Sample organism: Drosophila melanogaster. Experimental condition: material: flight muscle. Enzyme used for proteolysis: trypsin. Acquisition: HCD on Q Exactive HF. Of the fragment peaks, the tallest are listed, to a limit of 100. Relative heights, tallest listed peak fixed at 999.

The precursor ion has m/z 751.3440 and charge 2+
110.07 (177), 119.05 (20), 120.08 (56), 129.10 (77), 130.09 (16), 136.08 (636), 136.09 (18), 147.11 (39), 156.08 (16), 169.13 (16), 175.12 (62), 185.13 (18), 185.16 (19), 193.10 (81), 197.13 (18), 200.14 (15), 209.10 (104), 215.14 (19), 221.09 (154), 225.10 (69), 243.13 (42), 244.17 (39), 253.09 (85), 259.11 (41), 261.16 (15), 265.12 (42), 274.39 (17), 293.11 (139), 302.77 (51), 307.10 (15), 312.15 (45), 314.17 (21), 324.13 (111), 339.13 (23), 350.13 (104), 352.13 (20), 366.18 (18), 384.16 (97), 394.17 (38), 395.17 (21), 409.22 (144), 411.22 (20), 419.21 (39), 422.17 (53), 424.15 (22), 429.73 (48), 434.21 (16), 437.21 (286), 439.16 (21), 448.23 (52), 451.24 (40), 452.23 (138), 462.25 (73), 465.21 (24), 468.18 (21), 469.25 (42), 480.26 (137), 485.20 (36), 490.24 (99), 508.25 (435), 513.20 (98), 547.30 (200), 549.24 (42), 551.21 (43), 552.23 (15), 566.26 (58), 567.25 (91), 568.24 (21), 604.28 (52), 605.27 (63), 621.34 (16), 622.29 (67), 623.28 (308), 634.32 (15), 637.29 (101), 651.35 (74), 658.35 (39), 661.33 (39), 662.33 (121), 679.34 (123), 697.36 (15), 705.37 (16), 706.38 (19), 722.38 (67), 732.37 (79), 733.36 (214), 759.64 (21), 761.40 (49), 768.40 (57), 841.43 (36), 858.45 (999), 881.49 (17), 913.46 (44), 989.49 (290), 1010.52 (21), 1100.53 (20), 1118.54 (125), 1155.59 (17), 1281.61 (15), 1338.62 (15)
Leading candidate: YGYEMPVDVLC(cam)R, probability 0.99
Elemental formula: C66H100N16O20S2
Theoretical neutral mass: 1500.6741 Da
Error: -0.4 ppm
Matched intensity: 41%
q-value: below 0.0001
Source protein: Proteasome subunit alpha type-6 (Prosalpha1, Q9XZJ4)
Measured neutral mass: 1500.673 Da
Residues whose order the peaks leave open: L10-C11
Peak assignments: 136.08 immonium Y, 175.12 y1, 193.10 a2, 221.09 b2, 312.15 int PVD, 314.17 int VDV, 350.13 int GYE, 384.16 b3, 411.22 int PVDV, 424.15 int YEM, 429.73 y7++, 448.23 y3, 485.20 a4, 513.20 b4, 547.30 y4, 662.33 y5, 761.40 y6, 841.43 y7-NH3, 858.45 y7, 989.49 y8, 1100.53 y9-H2O, 1118.54 y9, 1281.61 y10, 1338.62 y11